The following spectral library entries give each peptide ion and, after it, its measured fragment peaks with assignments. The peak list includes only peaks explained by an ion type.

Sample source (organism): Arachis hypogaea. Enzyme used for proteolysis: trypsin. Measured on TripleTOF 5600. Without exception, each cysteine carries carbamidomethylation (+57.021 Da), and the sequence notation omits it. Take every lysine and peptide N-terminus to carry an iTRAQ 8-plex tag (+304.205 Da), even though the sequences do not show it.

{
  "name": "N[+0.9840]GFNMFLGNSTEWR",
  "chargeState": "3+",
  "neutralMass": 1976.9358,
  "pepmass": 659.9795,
  "mz_values": [159.09, 175.12, 361.20, 420.24, 596.33, 738.36, 832.36, 841.42, 849.39, 869.40, 962.47, 1016.50],
  "intensity_values": [45, 26, 28, 26, 20, 100, 28, 18, 59, 50, 30, 33],
  "ion": ["W immonium", "y1+", "y2+", "b1+", "a3+", "b4+", "y7-NH3+", "a5+", "y7+", "b5+", "y8+", "b6+"]
}
Certainty: 0.99

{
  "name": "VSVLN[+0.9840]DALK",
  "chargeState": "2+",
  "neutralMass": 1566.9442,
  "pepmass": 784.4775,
  "mz_values": [305.21, 376.28, 404.28, 451.31, 473.30, 491.32, 562.38, 564.40, 572.37, 590.38, 635.44, 703.46, 750.46, 818.48, 865.51, 933.53, 978.57, 1004.55, 1164.70],
  "intensity_values": [26, 14, 100, 54, 14, 19, 11, 8, 22, 41, 29, 31, 39, 30, 15, 14, 23, 10, 27],
  "ion": ["tag ion", "a1+", "b1+", "y1+", "b2-H2O+", "b2+", "a3+", "y2+", "b3-H2O+", "b3+", "y3+", "b4+", "y4+", "b5+", "y5+", "b6+", "y6+", "b7+", "y8+"]
}
Certainty: 0.99